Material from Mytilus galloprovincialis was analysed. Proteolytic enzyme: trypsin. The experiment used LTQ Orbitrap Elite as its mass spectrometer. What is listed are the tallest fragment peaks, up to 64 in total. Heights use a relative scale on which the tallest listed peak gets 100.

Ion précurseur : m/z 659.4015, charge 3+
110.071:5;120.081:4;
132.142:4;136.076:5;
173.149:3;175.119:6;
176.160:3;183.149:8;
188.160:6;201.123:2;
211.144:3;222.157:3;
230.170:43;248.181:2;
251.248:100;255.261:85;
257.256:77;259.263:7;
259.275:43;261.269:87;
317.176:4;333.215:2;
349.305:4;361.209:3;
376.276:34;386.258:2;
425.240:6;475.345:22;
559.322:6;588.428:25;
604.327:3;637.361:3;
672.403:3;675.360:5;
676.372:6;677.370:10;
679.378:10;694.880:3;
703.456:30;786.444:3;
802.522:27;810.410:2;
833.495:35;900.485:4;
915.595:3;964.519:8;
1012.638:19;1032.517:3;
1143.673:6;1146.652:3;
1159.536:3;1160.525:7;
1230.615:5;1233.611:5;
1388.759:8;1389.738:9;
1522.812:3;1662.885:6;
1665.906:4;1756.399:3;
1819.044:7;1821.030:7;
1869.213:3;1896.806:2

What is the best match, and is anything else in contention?
(tmt)-MK(tmt)DMPIVDLVK(tmt) (confident)

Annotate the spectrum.
ion	m/z
y1	376.276
y2	475.345
y3	588.428
y4	703.456
y5	802.522
y6	915.595
b1	361.209
b3	833.495
b8	1388.759
b8(2+)	694.880
a1	333.215
internal-PIVD	425.240
whole tag	230.170

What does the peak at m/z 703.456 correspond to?
m/z 703.456 represents y4, namely the last 4 residues (DLVK), charge 1+.

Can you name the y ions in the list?
y1, y2, y3, y4, y5 and y6.

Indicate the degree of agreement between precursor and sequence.
The error is +0.4 ppm relative to the theoretical m/z of 659.4012.